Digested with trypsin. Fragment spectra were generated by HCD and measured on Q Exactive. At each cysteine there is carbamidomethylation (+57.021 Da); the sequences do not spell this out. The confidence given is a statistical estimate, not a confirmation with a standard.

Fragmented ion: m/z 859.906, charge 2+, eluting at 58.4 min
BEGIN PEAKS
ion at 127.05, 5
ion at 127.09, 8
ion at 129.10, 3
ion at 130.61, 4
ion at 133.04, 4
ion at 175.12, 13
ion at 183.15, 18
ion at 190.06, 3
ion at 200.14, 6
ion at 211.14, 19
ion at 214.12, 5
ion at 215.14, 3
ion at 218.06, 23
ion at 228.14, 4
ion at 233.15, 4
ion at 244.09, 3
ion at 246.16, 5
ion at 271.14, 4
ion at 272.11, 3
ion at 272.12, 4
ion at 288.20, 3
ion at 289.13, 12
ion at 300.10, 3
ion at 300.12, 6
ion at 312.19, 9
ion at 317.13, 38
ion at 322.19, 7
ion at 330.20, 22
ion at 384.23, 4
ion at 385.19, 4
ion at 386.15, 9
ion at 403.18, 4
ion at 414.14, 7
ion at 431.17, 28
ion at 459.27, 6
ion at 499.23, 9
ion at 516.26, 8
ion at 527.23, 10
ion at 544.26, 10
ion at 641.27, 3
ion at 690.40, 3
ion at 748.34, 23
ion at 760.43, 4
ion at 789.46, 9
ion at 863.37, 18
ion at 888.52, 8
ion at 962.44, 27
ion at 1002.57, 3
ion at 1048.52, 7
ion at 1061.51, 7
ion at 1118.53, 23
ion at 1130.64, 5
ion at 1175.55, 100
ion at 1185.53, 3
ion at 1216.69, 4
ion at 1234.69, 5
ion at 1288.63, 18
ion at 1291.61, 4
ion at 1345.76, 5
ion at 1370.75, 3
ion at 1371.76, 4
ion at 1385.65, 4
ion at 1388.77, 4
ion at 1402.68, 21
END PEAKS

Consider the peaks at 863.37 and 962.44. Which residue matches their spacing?
The residue matching the gap of 99.07 is valine (V), residue mass 99.07.

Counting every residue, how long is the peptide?
Peptide length = 16 residues.

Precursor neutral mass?
Neutral mass: 1717.797 Da; formula: (m/z − 1.00728) × 2.

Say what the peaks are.
175.12 (y1+ +R), 246.16 (y2+ +A), 459.27 (y4+ +NV), 748.34 (y6+ +CE), 863.37 (y7+ +D), 962.44 (y8+ +V), 1061.51 (y9+ +V), 1118.53 (y10+ +G), 1175.55 (y11+ +G), 1288.63 (y12+ +I), 1402.68 (y13+ +N), 218.06 (b2+ +CG), 317.13 (b3+ +V), 431.17 (b4+ +N), 544.26 (b5+ +I), 1385.65 (y13-NH3+), 414.14 (b4-NH3+), 527.23 (b5-NH3+), 641.27 (b7-NH3+), 133.04 (a1+), 190.06 (a2+), 289.13 (a3+), 403.18 (a4+), 516.26 (a5+), 200.14 (NI-CO internal), 214.12 (VN internal), 228.14 (NI internal), 244.09 (EN internal), 271.14 (GVN internal), 384.23 (GVNI internal)

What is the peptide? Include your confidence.
CGVNIGGVVDCENVAR
ID confidence: 0.99

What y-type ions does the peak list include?
y1, y2, y4, y6, y7, y8, y9, y10, y11, y12 and y13.